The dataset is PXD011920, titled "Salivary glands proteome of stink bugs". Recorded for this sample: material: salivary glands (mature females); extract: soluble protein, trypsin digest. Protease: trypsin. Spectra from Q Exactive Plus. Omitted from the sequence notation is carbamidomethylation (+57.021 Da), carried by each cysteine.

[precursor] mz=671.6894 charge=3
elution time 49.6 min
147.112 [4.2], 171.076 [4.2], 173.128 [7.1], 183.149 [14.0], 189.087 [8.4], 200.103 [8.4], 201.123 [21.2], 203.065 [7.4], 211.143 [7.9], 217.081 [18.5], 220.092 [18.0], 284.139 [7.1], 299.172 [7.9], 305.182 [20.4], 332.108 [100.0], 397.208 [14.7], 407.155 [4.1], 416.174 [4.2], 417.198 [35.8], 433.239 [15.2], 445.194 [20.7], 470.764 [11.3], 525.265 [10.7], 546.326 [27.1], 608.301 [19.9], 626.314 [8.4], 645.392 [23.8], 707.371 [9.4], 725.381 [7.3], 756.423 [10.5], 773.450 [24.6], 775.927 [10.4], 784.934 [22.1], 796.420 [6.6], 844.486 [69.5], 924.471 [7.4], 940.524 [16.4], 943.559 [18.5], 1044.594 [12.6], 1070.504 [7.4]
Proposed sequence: TDDIPLGEQTVAQVLQSAK (almost certain)
Molecular formula: C86H145N23O32 | Theoretical neutral mass: 2012.0426 Da | Mass error: +1.9 ppm | Matched intensity: 81% | Cleavages seen: 12 of 18 | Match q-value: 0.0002 | Order not fixed by the main ion series: T1-D2, P5-Q9, S17-A18
Fragment assignments: y1+ (147.112), internal IP-CO (183.149), a2+ (189.087), internal AQ (200.103), y2-NH3+ (201.123), internal IP (211.143), b2+ (217.081), internal VAQ (299.172), y3+ (305.182), b3+ (332.108), internal PLGE (397.208), internal GEQT (416.174), a4+ (417.198), y4+ (433.239), b4+ (445.194), internal PLGEQ (525.265), y5+ (546.326), internal PLGEQT (626.314), y6+ (645.392), y7-NH3+ (756.423), y7+ (773.450), y15-H2O++ (775.927), y15++ (784.934), y8+ (844.486), y9+ (943.559), y10+ (1044.594), b10+ (1070.504)